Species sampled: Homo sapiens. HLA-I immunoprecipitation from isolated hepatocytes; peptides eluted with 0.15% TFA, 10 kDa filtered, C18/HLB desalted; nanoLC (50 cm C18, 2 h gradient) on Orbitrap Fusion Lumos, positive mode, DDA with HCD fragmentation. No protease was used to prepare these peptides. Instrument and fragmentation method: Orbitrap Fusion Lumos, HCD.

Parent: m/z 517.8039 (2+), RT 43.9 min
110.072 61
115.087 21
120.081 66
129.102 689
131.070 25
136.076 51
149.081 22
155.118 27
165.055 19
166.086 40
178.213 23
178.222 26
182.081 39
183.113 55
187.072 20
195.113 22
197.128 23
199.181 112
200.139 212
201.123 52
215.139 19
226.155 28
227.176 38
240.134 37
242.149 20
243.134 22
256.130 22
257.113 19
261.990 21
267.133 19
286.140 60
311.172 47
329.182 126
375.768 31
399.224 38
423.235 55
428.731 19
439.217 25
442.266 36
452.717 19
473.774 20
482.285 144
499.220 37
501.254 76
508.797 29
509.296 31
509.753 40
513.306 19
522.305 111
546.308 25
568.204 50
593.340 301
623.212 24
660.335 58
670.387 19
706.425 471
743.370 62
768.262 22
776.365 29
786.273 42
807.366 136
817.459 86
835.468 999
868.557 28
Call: AKELAVRTF
Estimated confidence: firm, 99%
Could also be: none close
Modifications: none; Formula: C47H79N13O13; Bonds covered: 8 of 8; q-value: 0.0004; Protein's organism: Homo sapiens; Observed mass: 1033.593 Da; Stretches of unproven order: none
Peak assignments: 120.081 = imm. F | 166.086 = y1 | 183.113 = b2-NH3 | 200.139 = b2 | 215.139 = internal EL-CO | 243.134 = internal EL | 267.133 = y2 | 311.172 = b3-H2O | 329.182 = b3 | 423.235 = y3 | 442.266 = b4 | 473.774 = y8-NH3(2+) | 482.285 = y8(2+) | 508.797 = precursor-H2O(2+) | 509.296 = precursor-H2O(2+) isotope | 513.306 = b5 | 522.305 = y4 | 593.340 = y5 | 706.425 = y6 | 817.459 = y7-H2O | 835.468 = y7